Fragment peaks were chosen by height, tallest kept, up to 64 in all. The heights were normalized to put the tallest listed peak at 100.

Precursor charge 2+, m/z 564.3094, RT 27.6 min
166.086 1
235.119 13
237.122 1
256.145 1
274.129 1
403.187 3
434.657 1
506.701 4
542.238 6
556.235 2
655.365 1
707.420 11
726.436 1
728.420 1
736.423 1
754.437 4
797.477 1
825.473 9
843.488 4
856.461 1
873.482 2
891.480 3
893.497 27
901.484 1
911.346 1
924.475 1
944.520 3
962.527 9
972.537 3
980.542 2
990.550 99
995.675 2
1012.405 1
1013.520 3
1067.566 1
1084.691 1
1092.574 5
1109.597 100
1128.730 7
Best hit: HPWSRKVAF
How sure: 99%
Formula: C54H78N16O11
Calculated monoisotopic mass: 1126.6036 Da
Precursor mass error: +0.6 ppm
Matched intensity: 52%
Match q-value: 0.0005
From protein: Period circadian protein homolog 1 (PER1, O15534)
Taxon: Homo sapiens
Assignments: y1 (166.086) | b2 (235.119) | y2 (237.122) | b3-H2O (403.187) | internal-PWSRK (655.365) | y6 (707.420) | internal-PWSRKV (754.437) | b7-H2O (873.482) | y7 (893.497) | b8-H2O (944.520) | b8 (962.527) | y8-H2O (972.537) | y8 (990.550)

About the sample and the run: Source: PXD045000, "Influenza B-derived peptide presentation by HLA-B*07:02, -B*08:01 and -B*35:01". The sample under study is from Homo sapiens. The sample: strain: C1R.B*07:02; material: B-lymphoblastoid cells; genotype: transfected with HLA-B*07:02; treatment: uninfected; extract: HLA class I peptides immunopurified with W6/32 antibody; fraction: pool 7. Protease: none. Mass spectrometer used: Q Exactive.